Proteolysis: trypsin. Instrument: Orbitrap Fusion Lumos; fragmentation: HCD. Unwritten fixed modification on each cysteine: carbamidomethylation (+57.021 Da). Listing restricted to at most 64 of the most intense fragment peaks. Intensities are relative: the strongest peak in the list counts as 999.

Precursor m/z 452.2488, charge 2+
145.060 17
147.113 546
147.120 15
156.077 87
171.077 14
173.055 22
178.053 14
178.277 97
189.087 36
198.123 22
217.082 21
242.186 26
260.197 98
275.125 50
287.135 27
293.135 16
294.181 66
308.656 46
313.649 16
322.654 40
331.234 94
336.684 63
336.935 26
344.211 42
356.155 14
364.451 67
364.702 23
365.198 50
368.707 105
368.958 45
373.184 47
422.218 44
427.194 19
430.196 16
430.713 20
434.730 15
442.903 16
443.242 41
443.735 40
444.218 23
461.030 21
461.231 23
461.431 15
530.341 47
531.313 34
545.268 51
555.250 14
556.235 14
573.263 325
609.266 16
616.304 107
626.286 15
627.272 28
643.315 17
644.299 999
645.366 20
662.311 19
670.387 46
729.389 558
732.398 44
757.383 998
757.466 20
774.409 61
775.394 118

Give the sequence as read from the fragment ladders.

The precursor has m/z 452.2488 and charge 2+, which gives a neutral mass of 902.483 Da.

From a start of water plus a proton (19.018), the y ions read from the C-terminal end:
y1 147.113: +128.095 = K
y2 260.197: +113.084 = L/I
y3 331.234: +71.037 = A
y5 531.313: +200.079 = perhaps A + E (order unknown)
From the end of the y ladder to the whole peptide (MH+): 372.18 = tentatively W + W

Series: b; read from: N-terminus; start: a proton (1.007):
b2 217.082: +216.075 = perhaps D + T, or E + S (order unknown)
b3 373.184: +156.102 = R
b4 444.218: +71.034 = A
b5 573.263: +129.045 = E
b6 644.299: +71.036 = A
b7 757.383: +113.084 = L/I
Spacing between the final b ion and MH+ minus water: 128.10 = K

The steps fix [gap 216.075]RAEALK, where a mass stands for residues that they leave open. L stands for leucine or isoleucine, which have the same mass.

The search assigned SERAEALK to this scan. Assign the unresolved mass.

216.075: SE, 216.075 by calculation
Peptide mass: 902.482 Da (calculated).

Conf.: confident
Peak annotations: 147.113 = y1, 260.197 = y2, 331.234 = y3, 531.313 = y5, 344.211 = y6²⁺, 217.082 = b2, 373.184 = b3, 444.218 = b4, 573.263 = b5, 287.135 = b5²⁺, 644.299 = b6, 322.654 = b6²⁺, 757.383 = b7, 242.186 = y2-H2O, 670.387 = y6-NH3, 356.155 = b3-NH3, 427.194 = b4-NH3, 555.250 = b5-H2O, 556.235 = b5-NH3, 626.286 = b6-H2O, 627.272 = b6-NH3, 313.649 = b6-H2O²⁺, 189.087 = a2, 545.268 = a5, 616.304 = a6, 729.389 = a7, 443.242 = parent-H2O²⁺, 443.735 = parent-NH3²⁺